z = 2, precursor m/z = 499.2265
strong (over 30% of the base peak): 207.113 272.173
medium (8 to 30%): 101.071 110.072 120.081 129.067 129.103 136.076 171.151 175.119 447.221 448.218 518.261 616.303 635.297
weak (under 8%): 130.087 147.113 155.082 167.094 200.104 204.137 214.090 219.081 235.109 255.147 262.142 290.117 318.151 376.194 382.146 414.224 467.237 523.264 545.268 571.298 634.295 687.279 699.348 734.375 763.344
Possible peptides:
* SFM[+15.9949]AASDPR (99%)
PTMs: oxidation on M3
Molecular formula: C41H64N12O15S
Theoretical neutral mass: 996.4335 Da
Precursor mass error: +5.0 ppm
Explained intensity: 49%
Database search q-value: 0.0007
Neutral mass: 996.438 Da
Order taken from the database: S1-F2, A5-D7
Marked peaks: 272.17 -> y2; 207.11 -> a2; 120.08 -> imm F; 616.30 -> y6; 175.12 -> y1; 699.35 -> y7-CH4SO; 235.11 -> b2; 763.34 -> y7; 382.15 -> b3; 219.08 -> internal M[+15.9949]A; 545.27 -> y5; 255.15 -> y2-NH3; 290.12 -> internal M[+15.9949]AA

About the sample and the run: Sample origin: Saccharomyces cerevisiae. Sample details: material: mitochondria; genotype: wild type; method: Orbitrap Exploris 480, DDA positive mode. Protease: trypsin. The experiment used HCD for fragmentation.